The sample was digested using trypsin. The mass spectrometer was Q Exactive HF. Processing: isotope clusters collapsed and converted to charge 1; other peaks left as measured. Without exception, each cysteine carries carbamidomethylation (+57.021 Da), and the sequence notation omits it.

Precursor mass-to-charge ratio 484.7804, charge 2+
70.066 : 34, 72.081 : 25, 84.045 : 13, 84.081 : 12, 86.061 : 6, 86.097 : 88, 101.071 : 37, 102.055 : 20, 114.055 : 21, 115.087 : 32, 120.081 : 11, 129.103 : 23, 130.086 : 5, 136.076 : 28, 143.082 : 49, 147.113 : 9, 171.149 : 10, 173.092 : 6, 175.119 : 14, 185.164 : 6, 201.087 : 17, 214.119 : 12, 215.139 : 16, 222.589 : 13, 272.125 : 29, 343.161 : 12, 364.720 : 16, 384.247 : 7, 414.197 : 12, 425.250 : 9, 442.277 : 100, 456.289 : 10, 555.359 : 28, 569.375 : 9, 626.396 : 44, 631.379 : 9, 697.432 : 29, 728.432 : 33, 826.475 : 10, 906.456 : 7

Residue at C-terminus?
R = arginine.

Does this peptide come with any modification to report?
No modification to report.

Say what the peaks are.
mz,ion
70.066,Imm-P
84.045,Imm-E-18
86.097,Imm-L/I
102.055,Imm-E
115.087,a2
143.082,b2
173.092,internal AE-28
175.119,y1
201.087,internal AE
272.125,b3
343.161,b4
414.197,b5
425.250,y4-17
442.277,y4
555.359,y5
626.396,y6
697.432,y7
826.475,y8

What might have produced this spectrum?
  AAEAAIPLGR, 99%

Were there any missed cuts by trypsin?
There are none.

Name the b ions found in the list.
b2, b3, b4 and b5.

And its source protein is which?
2,4-dienoyl-CoA reductase [(3E)-enoyl-CoA-producing] (BJF96_g8481, A0A2J8BTY4), residues 235 to 244.